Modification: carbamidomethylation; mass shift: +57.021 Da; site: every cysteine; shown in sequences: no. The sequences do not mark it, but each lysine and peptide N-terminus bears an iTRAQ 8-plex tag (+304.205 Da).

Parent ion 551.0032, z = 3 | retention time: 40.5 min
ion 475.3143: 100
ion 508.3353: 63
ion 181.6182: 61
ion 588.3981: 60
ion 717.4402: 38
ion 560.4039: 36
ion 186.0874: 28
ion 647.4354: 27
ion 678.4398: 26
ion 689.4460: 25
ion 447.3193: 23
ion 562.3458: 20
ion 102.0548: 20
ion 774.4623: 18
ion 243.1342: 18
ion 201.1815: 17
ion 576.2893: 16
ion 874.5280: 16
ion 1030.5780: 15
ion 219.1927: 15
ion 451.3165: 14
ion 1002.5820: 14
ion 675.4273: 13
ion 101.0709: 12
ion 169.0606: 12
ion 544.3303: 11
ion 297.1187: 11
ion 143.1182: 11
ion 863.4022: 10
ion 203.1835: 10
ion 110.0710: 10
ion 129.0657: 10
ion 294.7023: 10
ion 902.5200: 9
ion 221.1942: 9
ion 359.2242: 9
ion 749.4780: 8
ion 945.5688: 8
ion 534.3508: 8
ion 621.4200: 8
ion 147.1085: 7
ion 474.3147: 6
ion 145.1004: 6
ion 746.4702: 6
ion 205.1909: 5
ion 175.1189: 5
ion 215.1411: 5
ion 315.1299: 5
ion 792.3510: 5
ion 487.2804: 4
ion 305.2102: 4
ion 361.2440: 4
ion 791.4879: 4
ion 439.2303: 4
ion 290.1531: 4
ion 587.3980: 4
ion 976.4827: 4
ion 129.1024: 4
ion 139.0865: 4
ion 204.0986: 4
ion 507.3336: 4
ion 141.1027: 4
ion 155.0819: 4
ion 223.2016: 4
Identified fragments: none
Candidates, best first: no peptide assigned
Precursor neutral mass: 1649.988 Da

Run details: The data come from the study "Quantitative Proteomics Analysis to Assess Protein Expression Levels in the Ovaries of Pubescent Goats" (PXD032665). This one is from Capra hircus. Recorded for this sample: strain: Anhui white goat; material: ovary; itraq mix: prepubertal and pubertal ovaries. Digest: trypsin. MS used: Q Exactive HF.